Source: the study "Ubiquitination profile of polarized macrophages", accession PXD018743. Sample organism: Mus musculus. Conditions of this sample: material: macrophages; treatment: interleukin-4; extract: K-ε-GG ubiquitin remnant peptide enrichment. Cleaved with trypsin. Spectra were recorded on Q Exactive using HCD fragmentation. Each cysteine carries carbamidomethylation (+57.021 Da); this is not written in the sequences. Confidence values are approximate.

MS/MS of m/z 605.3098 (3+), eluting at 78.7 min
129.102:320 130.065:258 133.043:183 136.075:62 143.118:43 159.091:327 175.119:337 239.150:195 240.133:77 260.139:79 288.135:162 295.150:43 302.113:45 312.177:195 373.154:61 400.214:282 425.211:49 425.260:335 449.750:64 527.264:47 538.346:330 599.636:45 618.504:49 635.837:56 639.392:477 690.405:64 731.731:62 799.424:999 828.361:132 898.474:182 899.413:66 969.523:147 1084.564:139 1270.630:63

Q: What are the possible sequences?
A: QKTWWDAVCTLIHR
Posterior probability: 99%

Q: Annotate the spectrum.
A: 133.043 = immonium C(cam), 159.091 = immonium W, 175.119 = y1, 239.150 = b2-18, 240.133 = b2-17, 260.139 = int TW-28, 288.135 = int TW, 295.150 = y2-17, 302.113 = int WD, 312.177 = y2, 400.214 = y6^2, 425.260 = y3, 449.750 = y7^2, 527.264 = b4-17, 538.346 = y4, 599.636 = precursor-17^3, 639.392 = y5, 799.424 = y6, 828.361 = b6-17, 899.413 = b7-17, 969.523 = y8, 1084.564 = y9, 1270.630 = y10

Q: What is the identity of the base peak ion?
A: The peak at m/z 799.424 belongs to y6, i.e. the last 6 residues (CTLIHR), charge 1+.

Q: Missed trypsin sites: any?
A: 1 left uncut: after K2.